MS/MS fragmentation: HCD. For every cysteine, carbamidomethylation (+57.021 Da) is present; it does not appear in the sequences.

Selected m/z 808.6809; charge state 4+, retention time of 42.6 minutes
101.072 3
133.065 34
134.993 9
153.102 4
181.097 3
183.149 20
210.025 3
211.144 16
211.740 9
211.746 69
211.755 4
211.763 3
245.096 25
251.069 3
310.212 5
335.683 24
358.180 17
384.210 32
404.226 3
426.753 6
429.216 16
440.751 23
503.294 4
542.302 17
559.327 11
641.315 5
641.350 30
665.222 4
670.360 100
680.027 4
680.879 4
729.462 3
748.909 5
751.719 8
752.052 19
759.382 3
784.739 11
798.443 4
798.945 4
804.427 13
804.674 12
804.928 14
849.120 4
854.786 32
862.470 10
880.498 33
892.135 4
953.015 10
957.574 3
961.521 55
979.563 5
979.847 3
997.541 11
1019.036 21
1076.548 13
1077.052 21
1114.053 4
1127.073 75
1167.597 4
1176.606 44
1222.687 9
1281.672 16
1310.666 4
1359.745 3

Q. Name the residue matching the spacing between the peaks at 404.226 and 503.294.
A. Gap: 99.068 | Match: valine (V) | Residue mass: 99.068

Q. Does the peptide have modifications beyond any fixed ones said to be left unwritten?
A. Yes, it is modified: oxidation on M2.

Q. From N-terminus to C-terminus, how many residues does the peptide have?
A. 28 residues long.

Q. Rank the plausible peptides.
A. PM[Oxidation]IALQPLVTDDPTQVHHHQEVILVQTR
ID confidence: 99%
Next best: nothing close

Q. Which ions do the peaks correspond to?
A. 670.360 (b6), 1127.073 (y19 2+), 961.521 (y16 2+), 1176.606 (y20 2+), 880.498 (b8), 854.786 (y22 3+), 641.350 (y16 3+), 245.096 (b2), 1077.052 (y18 2+ isotope), 1019.036 (y17 2+), 183.149 (int PL-CO), 752.052 (y19 3+ isotope), 358.180 (b3), 542.302 (b5), 1281.672 (y22 2+), 211.144 (int PL), 429.216 (b4), 804.928 (precursor-NH3 4+ 2nd isotope), 804.427 (precursor-NH3 4+), 1076.548 (y18 2+), 804.674 (precursor-NH3 4+ isotope), 784.739 (y20 3+), 953.015 (y16-NH3 2+), 862.470 (y14 2+), 1222.687 (y10), 751.719 (y19 3+), 310.212 (int PLV), 748.909 (y12 2+), 979.563 (b9), 641.315 (int PLVTDD), 798.945 (y13 2+ isotope), 1167.597 (y20-H2O 2+), 1310.666 (b12), 503.294 (y4), 798.443 (y13 2+), 957.574 (y8), 1359.745 (y11), 729.462 (y6), 404.226 (y3), 181.097 (b2-CH4SO), 101.072 (Imm-Q)

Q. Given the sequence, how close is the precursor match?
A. Referenced to the computed m/z of 808.6790, the error is +2.3 ppm.

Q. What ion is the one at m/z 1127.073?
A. m/z 1127.073, ion y19 2+, the last 19 residues (TDDPTQVHHHQEVILVQTR), charge 2+.